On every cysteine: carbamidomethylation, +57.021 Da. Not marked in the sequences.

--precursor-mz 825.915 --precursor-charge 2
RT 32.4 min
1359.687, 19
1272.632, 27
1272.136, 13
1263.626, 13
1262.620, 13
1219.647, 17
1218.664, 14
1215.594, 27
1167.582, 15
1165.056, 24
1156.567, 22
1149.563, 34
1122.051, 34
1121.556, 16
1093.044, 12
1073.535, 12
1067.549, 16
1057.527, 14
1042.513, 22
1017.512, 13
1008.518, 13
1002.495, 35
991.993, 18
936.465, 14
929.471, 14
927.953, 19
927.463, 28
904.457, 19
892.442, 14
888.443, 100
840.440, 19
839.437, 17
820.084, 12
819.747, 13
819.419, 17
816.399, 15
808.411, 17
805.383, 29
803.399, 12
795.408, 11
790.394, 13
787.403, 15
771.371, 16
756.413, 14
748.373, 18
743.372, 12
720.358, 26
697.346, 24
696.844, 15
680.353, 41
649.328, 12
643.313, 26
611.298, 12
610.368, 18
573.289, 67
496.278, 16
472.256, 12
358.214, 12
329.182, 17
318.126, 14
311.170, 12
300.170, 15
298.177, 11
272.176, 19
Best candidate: GFSPLFNPAFPDDVK, 99%
Modifications: none | Elemental formula: C79H111N17O22 | Calculated monoisotopic mass: 1649.8090 Da | Explained intensity: 31% | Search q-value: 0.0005 | Protein's organism: Myxococcus xanthus
Fragment matches:
573.29	y5
720.36	y6
888.44	y8
1002.50	y9
1149.56	y10
1262.62	y11
1359.69	y12
680.35	y12++
649.33	b6
298.18	int SPL
358.21	int PLF
472.26	int PLFN
1263.63	y11 iso1

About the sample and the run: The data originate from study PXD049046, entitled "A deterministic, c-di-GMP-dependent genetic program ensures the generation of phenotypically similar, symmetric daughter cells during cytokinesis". Organism of origin: Myxococcus xanthus. Sample details: material: cells; treatment: biotin 100 µM and cephalexin 35 µg/ml; time: 4 h; medium: 1% CTT liquid medium; extract: streptavidin enrichment of biotinylated proteins, on-bead tryptic digest. The protein sample was treated with trypsin for digestion. MS instrument: Orbitrap Exploris 480 | fragmentation: HCD.